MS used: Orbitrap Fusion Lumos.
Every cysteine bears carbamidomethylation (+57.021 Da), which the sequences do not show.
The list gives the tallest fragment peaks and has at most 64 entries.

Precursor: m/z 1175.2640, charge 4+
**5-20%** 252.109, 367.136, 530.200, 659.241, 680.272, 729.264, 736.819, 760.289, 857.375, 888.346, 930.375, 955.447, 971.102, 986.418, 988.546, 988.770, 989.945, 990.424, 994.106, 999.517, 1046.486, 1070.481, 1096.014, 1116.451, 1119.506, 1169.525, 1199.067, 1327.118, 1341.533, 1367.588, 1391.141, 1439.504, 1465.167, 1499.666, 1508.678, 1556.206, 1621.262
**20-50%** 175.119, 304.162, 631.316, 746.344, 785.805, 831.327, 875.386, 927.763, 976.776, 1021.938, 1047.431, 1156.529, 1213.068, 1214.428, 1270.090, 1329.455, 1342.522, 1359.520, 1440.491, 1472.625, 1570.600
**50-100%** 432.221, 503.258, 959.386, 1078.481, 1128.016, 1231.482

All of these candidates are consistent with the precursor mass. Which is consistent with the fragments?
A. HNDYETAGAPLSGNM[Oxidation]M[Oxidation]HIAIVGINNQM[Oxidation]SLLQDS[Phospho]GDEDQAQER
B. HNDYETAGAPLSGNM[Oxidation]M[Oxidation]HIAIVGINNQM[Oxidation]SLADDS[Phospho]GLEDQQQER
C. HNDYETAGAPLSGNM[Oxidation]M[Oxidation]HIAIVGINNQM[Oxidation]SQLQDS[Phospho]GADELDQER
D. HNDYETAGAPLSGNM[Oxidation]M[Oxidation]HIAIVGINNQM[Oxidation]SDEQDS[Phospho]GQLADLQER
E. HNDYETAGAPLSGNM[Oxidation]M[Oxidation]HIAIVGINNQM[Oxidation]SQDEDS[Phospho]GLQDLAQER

HNDYETAGAPLSGNM[Oxidation]M[Oxidation]HIAIVGINNQM[Oxidation]SLLQDS[Phospho]GDEDQAQER, labeled A. Ion matches (b and y): 34 for A, 26 for B, 24 for C, 24 for D and 25 for E.

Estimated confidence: near certain, 98%
Fragment ions: y1 175.119 | y2 304.162 | y3 432.221 | y4 503.258 | y5 631.316 | y6 746.344 | y7 875.386 | y9 1047.431 | y10 1214.428 | y11 1329.455 | y12^2 729.264 | y13 1570.600 | y13^2 785.805 | b2 252.109 | b3 367.136 | b4 530.200 | b5 659.241 | b6 760.289 | b7 831.327 | b8 888.346 | b9 959.386 | b11 1169.525 | b18^2 986.418 | b19^2 1021.938 | b20^2 1078.481 | b21^2 1128.016 | b22^2 1156.529 | b23^2 1213.068 | b24^2 1270.090 | b25^2 1327.118 | b26^2 1391.141 | b26^3 927.763 | b27^3 976.776 | b30^2 1621.262 | y7-18 857.375 | y10-98 1116.451 | y11-98 1231.482 | y12-18 1439.504 | y12-17 1440.491 | y12-98^2 680.272 | y13-98 1472.625 | y13-98^2 736.819 | b21-17^2 1119.506 | b28-17^2 1499.666 | b29-17^2 1556.206